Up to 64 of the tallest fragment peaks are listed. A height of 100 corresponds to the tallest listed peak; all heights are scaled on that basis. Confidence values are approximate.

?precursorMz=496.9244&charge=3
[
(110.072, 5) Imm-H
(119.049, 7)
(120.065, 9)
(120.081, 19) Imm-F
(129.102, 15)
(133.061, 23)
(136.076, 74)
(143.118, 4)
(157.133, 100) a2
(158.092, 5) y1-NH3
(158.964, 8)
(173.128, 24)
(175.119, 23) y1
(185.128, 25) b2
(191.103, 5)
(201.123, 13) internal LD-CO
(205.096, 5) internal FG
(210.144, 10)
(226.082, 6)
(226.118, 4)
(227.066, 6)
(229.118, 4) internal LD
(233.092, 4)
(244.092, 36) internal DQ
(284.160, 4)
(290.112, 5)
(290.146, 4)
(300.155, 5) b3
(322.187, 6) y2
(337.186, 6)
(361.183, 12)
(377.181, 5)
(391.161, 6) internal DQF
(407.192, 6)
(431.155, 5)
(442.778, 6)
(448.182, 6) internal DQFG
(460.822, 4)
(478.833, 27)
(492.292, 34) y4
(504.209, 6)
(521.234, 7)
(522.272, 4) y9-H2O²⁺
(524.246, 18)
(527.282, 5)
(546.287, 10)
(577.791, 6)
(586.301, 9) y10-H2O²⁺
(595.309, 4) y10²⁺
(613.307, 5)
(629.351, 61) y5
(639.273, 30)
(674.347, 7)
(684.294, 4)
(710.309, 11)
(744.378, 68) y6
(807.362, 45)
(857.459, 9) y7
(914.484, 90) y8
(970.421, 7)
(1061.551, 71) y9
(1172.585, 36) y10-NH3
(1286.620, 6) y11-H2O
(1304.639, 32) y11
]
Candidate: ALDQFGIDHGLFR
How sure: confident, 99%
Theoretical neutral mass: 1487.7521 Da
Matched intensity: 60%
Cleavages seen: 10 of 12
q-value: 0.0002
Source protein: Flavin prenyltransferase UbiX (ubiX, A0A060HHC5)
Residues: 188-200
Measured neutral mass: 1487.751 Da

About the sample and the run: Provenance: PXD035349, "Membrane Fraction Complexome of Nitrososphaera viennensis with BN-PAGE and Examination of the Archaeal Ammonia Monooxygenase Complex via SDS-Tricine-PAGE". Taxonomy: Nitrososphaera viennensis EN76. Sample details: strain: EN76; material: membrane fraction; medium: freshwater medium with ammonium chloride and pyruvate; setting: continuous bioreactor culture; extract: n-dodecyl-beta-D-maltoside solubilised membrane proteins, gel bands. Proteins were subjected to digestion with trypsin. Analysis was carried out on Q Exactive HF. Fragment peaks have been charge-reduced to 1+ wherever their charge could be determined.